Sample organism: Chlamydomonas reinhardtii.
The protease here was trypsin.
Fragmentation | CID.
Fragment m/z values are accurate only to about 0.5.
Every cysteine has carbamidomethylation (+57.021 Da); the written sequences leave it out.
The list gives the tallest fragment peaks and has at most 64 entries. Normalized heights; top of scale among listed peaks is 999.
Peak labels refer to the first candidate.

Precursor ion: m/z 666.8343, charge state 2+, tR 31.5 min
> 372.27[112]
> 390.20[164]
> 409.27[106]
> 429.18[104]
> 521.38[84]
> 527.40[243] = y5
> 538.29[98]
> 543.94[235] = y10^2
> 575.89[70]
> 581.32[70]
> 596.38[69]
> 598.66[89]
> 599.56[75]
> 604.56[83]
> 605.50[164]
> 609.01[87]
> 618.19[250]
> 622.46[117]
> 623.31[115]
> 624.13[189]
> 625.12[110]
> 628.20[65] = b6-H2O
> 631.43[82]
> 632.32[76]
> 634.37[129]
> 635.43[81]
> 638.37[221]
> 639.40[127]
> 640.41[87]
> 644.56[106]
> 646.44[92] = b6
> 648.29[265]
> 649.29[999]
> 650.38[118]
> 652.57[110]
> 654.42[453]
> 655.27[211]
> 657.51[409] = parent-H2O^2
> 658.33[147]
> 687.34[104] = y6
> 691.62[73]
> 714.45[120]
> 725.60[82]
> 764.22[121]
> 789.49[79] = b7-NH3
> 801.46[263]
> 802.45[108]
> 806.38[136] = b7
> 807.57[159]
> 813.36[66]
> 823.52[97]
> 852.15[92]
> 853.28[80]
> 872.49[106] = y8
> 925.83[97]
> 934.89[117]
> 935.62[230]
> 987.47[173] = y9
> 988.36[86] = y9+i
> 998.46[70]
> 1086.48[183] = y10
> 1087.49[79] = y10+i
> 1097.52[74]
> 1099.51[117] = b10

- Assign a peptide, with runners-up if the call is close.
  FVVDGQCPPVSK, probability 0.99

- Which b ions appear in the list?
  b6, b7 and b10.

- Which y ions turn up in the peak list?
  y5, y6, y8, y9 and y10.

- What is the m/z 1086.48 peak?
  For m/z 1086.48, the assignment is y10: the last 10 residues (VDGQCPPVSK), charge 1+.